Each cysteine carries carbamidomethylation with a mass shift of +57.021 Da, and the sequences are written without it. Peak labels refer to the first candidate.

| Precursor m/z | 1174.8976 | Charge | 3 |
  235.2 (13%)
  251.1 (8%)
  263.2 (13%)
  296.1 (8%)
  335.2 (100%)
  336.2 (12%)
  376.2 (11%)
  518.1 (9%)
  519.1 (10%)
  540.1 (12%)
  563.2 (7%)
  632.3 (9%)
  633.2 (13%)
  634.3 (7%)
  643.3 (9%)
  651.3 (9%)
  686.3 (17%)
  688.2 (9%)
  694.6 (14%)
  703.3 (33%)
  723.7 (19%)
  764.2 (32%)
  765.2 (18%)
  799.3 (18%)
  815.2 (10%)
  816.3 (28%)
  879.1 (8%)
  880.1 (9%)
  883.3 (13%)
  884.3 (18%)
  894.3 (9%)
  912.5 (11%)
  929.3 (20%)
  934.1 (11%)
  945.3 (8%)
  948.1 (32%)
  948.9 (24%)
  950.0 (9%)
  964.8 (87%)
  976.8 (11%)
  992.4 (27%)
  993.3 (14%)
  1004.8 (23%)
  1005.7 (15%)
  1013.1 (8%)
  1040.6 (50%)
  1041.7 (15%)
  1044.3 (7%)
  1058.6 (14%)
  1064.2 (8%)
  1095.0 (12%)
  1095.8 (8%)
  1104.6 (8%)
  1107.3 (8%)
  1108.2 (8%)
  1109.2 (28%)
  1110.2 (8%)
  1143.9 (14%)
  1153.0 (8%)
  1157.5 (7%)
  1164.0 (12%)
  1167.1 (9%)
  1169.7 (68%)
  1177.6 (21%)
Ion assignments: 335.2: y2 +CR, 651.3: y5 +NSD, 764.2: y6 +L, 992.4: y8 +LD, 1107.3: y9 +D, 883.3: y15 2+, 976.8: y16 2+ +W, 263.2: b2 +VY, 376.2: b3 +L, 518.1: b5 +AA, 948.1: b17 2+, 1004.8: b18 2+ +L, 519.1: y4-H2O, 235.2: a2, 633.2: b6 or y5-H2O, 765.2: y6 isotope, 993.3: y8 isotope
Interpretation: VYLAADPDREGEAIAWHLAHSLDLDLNSDCR
ID confidence: 99%
Theoretical neutral mass: 3521.6634 Da | Error: +2.2 ppm | Bond coverage: 12 of 30 | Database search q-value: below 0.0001 | From protein: DNA topoisomerase 1 (topA, P39814) | Species: Bacillus subtilis | Neutral mass: 3521.671 Da

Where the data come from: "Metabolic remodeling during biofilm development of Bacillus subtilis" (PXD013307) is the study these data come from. The sample derives from Bacillus subtilis subsp. subtilis NCIB 3610 = ATCC 6051 = DSM 10. Experimental condition: strain: NCIB 3610; material: pellicle biofilm cells; time: 28 h. The peptides come from proteins digested with trypsin. Fragmentation used: HCD. Fragment masses are of low resolution, good to about 0.5 m/z.